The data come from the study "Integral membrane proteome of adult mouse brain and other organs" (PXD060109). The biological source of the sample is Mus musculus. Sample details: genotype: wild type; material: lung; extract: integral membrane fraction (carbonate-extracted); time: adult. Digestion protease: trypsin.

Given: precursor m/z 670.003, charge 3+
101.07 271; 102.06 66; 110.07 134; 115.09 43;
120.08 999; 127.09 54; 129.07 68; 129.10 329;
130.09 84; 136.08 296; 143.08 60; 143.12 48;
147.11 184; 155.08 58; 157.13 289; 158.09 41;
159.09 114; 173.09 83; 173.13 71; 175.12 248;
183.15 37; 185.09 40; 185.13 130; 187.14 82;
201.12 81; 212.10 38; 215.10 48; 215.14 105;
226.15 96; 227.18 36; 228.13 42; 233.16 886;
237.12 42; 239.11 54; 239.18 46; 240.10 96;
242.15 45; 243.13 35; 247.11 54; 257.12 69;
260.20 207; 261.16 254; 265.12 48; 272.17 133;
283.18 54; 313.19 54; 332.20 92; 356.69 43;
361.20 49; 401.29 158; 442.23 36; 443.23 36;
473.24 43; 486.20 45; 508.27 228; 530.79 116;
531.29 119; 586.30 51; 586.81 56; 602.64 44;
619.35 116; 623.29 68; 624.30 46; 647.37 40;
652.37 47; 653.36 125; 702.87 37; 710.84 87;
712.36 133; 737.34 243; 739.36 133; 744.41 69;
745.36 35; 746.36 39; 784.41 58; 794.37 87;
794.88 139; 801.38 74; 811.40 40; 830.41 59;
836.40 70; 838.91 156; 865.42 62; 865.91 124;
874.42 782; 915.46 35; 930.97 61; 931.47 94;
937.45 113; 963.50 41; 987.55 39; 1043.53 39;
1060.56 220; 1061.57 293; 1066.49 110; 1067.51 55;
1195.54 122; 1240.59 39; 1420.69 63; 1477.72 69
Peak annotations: 101.07 imm Q, 102.06 imm E, 115.09 internal AA-CO, 120.08 imm F, 127.09 internal GP-CO, 143.08 internal AA, 155.08 internal GP, 157.13 internal IA-CO, 158.09 y1-NH3, 159.09 imm W, 173.13 internal TV-CO, 175.12 y1, 185.13 internal IA, 201.12 internal TV, 226.15 internal PK, 233.16 a2, 257.12 internal AQG, 261.16 b2, 283.18 internal GPK, 332.20 b3, 361.20 y2, 508.27 y3, 531.29 b5, 623.29 y4, 710.84 y11++, 737.34 y5, 739.36 y12++, 794.37 y13-H2O++, 794.88 y13-NH3++, 836.40 y6, 838.91 y14++, 865.42 y15-H2O++, 865.91 y15-NH3++, 874.42 y15++, 930.97 y16++, 931.47 y16++ isotope, 937.45 y7, 1066.49 y8, 1195.54 y9, 1420.69 y11, 1477.72 y12
Peptide call: FIAAQGPKEETVNDFWR
Posterior probability: 0.99
Next best: n/a
PTMs: none
Formula: C92H134N24O27
Theoretical neutral mass: 2006.9850 Da
Explained intensity: 59%
Bond coverage: 14 of 16
Organism: Mus musculus
Neutral mass: 2006.987 Da
Residues the ladder does not order: A4-Q5, P7-K8